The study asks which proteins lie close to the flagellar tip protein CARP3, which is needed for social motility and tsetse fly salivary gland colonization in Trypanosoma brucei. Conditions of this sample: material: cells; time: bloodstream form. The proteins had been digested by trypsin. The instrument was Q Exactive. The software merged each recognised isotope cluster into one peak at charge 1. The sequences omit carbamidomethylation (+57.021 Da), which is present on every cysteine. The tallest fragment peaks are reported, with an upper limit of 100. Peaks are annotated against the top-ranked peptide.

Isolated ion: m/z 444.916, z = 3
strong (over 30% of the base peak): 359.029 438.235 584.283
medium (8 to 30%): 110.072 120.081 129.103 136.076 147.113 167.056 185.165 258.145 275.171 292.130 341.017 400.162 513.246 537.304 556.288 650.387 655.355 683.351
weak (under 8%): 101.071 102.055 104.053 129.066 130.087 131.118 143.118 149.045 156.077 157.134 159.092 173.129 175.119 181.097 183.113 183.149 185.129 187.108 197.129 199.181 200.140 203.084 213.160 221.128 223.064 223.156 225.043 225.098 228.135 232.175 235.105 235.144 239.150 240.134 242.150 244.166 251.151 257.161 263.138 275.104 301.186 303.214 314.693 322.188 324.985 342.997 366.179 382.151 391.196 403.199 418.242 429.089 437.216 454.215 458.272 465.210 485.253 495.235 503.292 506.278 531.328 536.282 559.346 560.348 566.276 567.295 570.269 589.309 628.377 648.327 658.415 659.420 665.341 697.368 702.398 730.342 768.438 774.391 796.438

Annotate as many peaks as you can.
101.071	imm. Q
110.072	imm. H
120.081	imm. F
129.103	y1-H2O
130.087	y1-NH3
136.076	imm. Y
147.113	y1
235.105	a2
257.161	y2-H2O
258.145	y2-NH3
275.171	y2
322.188	internal HLA
366.179	internal DHL
382.151	b3-H2O
391.196	internal VYQ
400.162	b3
437.216	internal DHLA
438.235	y3
485.253	a4
495.235	b4-H2O
513.246	b4
537.304	y4
556.288	a5
566.276	b5-H2O
584.283	b5
650.387	y5
655.355	a6
665.341	b6-H2O
683.351	b6
768.438	a7
796.438	b7

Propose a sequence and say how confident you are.
FDHLAVLVYQK [confident, 99%]

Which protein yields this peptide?
Uncharacterized protein (Tb09.211.0290, Q38ED2), residues 114 to 124.

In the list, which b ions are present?
b3, b4, b5, b6 and b7.

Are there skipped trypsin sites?
None.

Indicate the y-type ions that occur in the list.
y1, y2, y3, y4 and y5.